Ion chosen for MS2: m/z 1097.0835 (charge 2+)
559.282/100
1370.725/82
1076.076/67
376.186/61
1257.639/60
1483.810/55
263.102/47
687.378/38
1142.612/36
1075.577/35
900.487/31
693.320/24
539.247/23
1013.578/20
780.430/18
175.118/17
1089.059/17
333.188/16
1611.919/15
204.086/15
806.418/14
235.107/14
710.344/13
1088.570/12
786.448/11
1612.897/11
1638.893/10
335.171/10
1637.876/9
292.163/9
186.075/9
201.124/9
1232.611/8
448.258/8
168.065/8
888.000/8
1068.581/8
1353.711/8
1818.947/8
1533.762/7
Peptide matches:
1. DFLYK(carb)IIDELNVKPEGTR (confidence 98%)
Modifications: carbamylation on K5
Formula: C99H157N25O31
Precursor error: +2.1 ppm
Matched intensity: 71%
Cleavages seen: 14 of 17
Source protein: Collagen alpha-3(VI) chain (COL6A3, P12111)
Residues: 857-874
Organism: Homo sapiens
What each peak is: 175.118 y1+ | 235.107 a2+ | 263.102 b2+ | 333.188 y3+ | 335.171 int(YK(carb)) | 376.186 b3+ | 539.247 b4+ | 559.282 y5+ | 687.378 y6+ | 693.320 b5-NH3+ | 710.344 b5+ | 786.448 y7+ | 900.487 y8+ | 1013.578 y9+ | 1088.570 precursor-NH3++ | 1142.612 y10+ | 1257.639 y11+ | 1370.725 y12+ | 1483.810 y13+ | 1637.876 y14-NH3+ | 1638.893 y14-NH3+ iso1

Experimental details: Species of origin: Homo sapiens. Sample conditions: material: saphenous vein tissue; clinical group: normal saphenous vein; extract: 4 M guanidine hydrochloride extract. Protein digestion was performed with trypsin. These are HCD spectra.